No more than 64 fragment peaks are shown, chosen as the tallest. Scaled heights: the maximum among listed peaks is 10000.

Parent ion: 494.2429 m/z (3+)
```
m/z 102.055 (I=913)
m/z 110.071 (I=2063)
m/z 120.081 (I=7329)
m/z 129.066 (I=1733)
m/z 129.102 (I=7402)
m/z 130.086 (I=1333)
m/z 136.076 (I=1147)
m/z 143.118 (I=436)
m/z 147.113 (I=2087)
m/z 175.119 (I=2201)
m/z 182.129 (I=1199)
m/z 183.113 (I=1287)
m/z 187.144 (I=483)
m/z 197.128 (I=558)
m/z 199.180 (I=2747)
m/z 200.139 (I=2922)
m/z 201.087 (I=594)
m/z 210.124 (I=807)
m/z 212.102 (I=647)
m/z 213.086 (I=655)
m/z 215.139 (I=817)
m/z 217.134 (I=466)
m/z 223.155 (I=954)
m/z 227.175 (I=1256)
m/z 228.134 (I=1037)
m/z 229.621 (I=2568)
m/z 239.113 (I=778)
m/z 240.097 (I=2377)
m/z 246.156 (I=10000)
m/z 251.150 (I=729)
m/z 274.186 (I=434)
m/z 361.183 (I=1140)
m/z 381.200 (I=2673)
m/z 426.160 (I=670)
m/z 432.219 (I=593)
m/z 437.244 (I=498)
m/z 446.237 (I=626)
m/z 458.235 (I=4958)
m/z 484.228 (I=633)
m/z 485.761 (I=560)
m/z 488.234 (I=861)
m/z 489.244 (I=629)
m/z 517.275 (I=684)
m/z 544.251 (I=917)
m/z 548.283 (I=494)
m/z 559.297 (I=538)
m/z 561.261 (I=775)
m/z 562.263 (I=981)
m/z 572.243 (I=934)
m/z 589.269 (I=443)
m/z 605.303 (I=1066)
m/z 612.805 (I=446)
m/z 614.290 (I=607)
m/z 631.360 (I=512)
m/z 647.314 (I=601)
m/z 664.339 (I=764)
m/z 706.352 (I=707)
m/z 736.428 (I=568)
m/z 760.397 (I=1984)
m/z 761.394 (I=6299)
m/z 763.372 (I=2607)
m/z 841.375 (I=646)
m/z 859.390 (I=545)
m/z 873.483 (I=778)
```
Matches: {"QQEGFKGTFPDAR": 0.99}
Mods: none
Share of listed intensity explained: 42%
Observed mass: 1479.707 Da
Order not fixed by the main ion series: G4-F5
Fragment ions: 102.055 = E immonium, 120.081 = F immonium, 175.119 = y1, 213.086 = internal-PD, 229.621 = y4++, 239.113 = b2-H2O, 240.097 = b2-NH3, 246.156 = y2, 361.183 = y3, 426.160 = b4-NH3, 446.237 = y8++, 458.235 = y4, 548.283 = y10++, 572.243 = b5-H2O, 605.303 = y5, 612.805 = y11++, 706.352 = y6, 763.372 = y7, 859.390 = b8-NH3

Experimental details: Species in the dataset: Homo sapiens and Mus musculus. Proteins were digested with trypsin. Source instrument: Q Exactive.